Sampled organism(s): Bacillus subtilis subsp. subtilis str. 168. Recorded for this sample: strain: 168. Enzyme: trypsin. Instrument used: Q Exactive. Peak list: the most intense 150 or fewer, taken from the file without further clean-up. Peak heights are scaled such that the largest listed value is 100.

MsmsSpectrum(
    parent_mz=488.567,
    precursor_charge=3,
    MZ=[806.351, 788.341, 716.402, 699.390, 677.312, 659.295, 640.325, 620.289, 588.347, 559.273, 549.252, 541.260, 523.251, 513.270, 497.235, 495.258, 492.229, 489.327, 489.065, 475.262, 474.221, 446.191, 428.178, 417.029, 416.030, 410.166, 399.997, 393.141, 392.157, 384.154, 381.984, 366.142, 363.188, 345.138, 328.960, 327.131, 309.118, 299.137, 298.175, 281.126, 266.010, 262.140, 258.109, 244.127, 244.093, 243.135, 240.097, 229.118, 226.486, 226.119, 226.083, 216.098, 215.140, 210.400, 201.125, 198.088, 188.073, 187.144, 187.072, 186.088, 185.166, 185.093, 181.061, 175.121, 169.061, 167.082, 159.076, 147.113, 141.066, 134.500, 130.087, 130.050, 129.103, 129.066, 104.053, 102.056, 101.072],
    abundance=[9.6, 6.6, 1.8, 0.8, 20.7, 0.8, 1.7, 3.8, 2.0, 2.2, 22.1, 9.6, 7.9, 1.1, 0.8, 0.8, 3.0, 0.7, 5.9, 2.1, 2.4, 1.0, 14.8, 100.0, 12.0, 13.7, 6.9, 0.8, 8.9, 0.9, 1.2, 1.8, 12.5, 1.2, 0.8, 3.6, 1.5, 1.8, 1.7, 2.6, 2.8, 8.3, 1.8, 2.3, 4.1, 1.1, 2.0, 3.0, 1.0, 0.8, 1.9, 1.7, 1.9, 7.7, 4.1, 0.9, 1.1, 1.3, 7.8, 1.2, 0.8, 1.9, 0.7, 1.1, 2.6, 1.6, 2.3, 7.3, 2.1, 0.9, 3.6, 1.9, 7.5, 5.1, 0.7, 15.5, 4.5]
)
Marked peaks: y1 = 147.113, y2 = 262.140, y3 = 363.188, y4 = 492.229, y5 = 549.252, y6 = 620.289, y7 = 677.312, y8 = 806.351, b2 = 244.093, b3 = 345.138, b4 = 446.191, b5 = 559.273, y1-H2O = 129.103, y1-NH3 = 130.087, y2-H2O = 244.127, y4-H2O = 474.221, y7-H2O = 659.295, y8-H2O = 788.341, b2-H2O = 226.083, b3-H2O = 327.131, b4-H2O = 428.178, b5-H2O = 541.260, b6-H2O = 640.325, a1 = 102.056, a2 = 216.098, internal GA-CO = 101.072, internal GA = 129.066, internal EG-CO = 159.076, internal EG-H2O = 169.061, internal GAG = 186.088, internal EG = 187.072, internal TI-CO = 187.144, internal VE-CO = 201.125, internal TI = 215.140, internal VE = 229.118, internal EGA-H2O = 240.097, internal EGA = 258.109, internal EG 13C = 188.073
Possible peptides:
#1 ENTTIVEGAGETDK	near certain
Modifications: none
Formula: C59H98N16O27
Calculated monoisotopic mass: 1462.6787 Da
Explained intensity: 50%
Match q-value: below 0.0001
Protein match: Chaperonin GroEL (groEL, P28598)
Location: 326-339
Species: Bacillus subtilis
Observed mass: 1462.679 Da
Residues the ladder does not order: E1-N2